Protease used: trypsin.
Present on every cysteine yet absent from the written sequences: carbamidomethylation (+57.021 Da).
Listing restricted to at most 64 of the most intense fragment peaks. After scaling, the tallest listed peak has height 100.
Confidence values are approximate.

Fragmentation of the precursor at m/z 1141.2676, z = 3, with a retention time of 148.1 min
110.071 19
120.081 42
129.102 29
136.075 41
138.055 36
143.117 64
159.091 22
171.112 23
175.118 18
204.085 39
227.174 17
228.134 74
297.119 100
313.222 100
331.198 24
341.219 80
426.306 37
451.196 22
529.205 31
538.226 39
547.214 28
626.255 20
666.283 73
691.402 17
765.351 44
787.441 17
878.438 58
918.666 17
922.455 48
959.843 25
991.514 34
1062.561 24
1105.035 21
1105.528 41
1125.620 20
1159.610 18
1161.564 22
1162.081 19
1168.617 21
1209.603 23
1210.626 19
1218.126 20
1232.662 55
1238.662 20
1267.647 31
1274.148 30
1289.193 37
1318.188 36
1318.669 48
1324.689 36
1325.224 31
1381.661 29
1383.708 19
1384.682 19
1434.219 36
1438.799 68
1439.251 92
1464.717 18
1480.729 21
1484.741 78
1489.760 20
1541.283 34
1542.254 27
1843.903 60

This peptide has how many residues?
32 residues in total.

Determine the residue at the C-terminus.
Lysine, symbol K.

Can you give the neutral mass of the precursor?
3420.781 Da; that is (m/z − 1.00728) times 3.

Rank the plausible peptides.
GLGILTTMTVLLHEVPHEVGDFAILVQSGCSK
Match confidence: 0.99

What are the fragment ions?
110.071 → imm. H
120.081 → imm. F
129.102 → y1-H2O
143.117 → a2
171.112 → b2
227.174 → IL internal
228.134 → b3
313.222 → a4
341.219 → b4
451.196 → y4
538.226 → y5
666.283 → y6
765.351 → y7
787.441 → b8
878.438 → y8
922.455 → y17++
991.514 → y9
1062.561 → y10
1105.035 → y20++
1105.528 → y20++ M+1
1161.564 → y21++
1209.603 → y22-NH3++
1218.126 → y22++
1267.647 → y23++
1318.188 → y24++
1381.661 → y13
1383.708 → y25++
1434.219 → y26++
1480.729 → y14
1484.741 → y27++
1541.283 → y28++
1843.903 → y17

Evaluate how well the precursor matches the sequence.
That is an error of +0.7 ppm, since the calculated m/z is 1141.2668.